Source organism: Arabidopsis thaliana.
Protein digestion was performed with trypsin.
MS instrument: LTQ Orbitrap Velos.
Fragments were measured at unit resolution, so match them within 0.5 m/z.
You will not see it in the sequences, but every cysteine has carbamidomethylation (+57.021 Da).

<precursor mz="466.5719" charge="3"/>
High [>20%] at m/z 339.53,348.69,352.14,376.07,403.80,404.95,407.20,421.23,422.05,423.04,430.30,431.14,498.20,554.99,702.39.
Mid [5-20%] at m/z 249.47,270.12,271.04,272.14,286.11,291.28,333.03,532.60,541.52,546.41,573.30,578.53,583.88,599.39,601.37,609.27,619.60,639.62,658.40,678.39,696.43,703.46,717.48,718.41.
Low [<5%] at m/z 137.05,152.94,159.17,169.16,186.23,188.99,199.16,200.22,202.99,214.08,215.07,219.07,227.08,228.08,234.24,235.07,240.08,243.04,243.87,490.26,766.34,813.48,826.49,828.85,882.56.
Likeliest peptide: LRSDETPTPEPR, 0.99
PTMs: none
Molecular formula: C58H96N18O22
Share of listed intensity explained: 28%
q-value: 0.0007
Neutral mass: 1396.694 Da
Order taken from the database: L1-E5, P9-E10, P11-R12
Peak labels: 348.69 [y6^2] | 498.20 [y4] | 702.39 [b6] | 554.99 [b10-H2O^2] | 352.14 [b6^2] | 272.14 [y2] | 601.37 [b5] | 696.43 [y6] | 703.46 [b6 iso1] | 573.30 [a5] | 678.39 [y6-H2O] | 599.39 [y5]